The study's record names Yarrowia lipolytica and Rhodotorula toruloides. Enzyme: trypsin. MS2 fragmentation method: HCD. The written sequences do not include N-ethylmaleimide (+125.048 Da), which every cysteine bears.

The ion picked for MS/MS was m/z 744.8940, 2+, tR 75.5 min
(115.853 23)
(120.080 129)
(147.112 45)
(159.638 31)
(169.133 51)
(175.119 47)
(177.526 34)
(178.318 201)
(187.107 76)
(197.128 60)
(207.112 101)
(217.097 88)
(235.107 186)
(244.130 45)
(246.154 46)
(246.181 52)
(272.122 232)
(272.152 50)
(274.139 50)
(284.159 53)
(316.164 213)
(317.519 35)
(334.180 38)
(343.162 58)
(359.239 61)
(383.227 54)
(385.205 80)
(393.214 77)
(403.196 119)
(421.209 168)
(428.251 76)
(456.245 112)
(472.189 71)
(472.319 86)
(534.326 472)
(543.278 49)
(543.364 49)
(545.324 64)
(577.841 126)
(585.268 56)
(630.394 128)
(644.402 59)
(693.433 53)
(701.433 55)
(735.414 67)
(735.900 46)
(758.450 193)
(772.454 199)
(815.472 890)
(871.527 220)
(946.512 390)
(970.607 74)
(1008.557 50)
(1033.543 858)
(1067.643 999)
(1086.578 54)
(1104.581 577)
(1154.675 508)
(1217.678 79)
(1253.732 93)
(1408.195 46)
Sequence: GDVLASMGGASALLAR, firm, 99%
Elemental formula: C62H109N19O21S
Monoisotopic mass: 1487.7766 Da
Share of listed intensity explained: 45%
Bond coverage: 13 of 15
Protein match: BY PROTMAP: gi|472582264|gb|EMS19960.1| SH3 domain protein [Rhodosporidium toruloides NP11] gi|647399630|emb|CDR44528.1| RHTO0S09e05622g1_1 [Rhodosporidium toruloides] (FGENESH: predicted gene_11.112, A0A0K3CMR4)
Position in protein: 541-556
Neutral mass: 1487.773 Da
Fragment annotation:
(115.853 23) = ?
(120.080 129) = ?
(147.112 45) = ?
(159.638 31) = ?
(169.133 51) = ?
(175.119 47) = y1
(177.526 34) = ?
(178.318 201) = ?
(187.107 76) = ?
(197.128 60) = ?
(207.112 101) = ?
(217.097 88) = ?
(235.107 186) = ?
(244.130 45) = a3
(246.154 46) = y2
(246.181 52) = ?
(272.122 232) = b3
(272.152 50) = ?
(274.139 50) = ?
(284.159 53) = ?
(316.164 213) = ?
(317.519 35) = ?
(334.180 38) = ?
(343.162 58) = ?
(359.239 61) = y3
(383.227 54) = ?
(385.205 80) = b4
(393.214 77) = ?
(403.196 119) = ?
(421.209 168) = ?
(428.251 76) = a5
(456.245 112) = b5
(472.189 71) = ?
(472.319 86) = y4
(534.326 472) = ?
(543.278 49) = b6
(543.364 49) = y5
(545.324 64) = ?
(577.841 126) = ?
(585.268 56) = ?
(630.394 128) = y6
(644.402 59) = ?
(693.433 53) = ?
(701.433 55) = y7
(735.414 67) = ?
(735.900 46) = prec-H2O++
(758.450 193) = y8
(772.454 199) = ?
(815.472 890) = y9
(871.527 220) = ?
(946.512 390) = y10
(970.607 74) = ?
(1008.557 50) = ?
(1033.543 858) = y11
(1067.643 999) = ?
(1086.578 54) = y12-H2O
(1104.581 577) = y12
(1154.675 508) = ?
(1217.678 79) = y13
(1253.732 93) = ?
(1408.195 46) = ?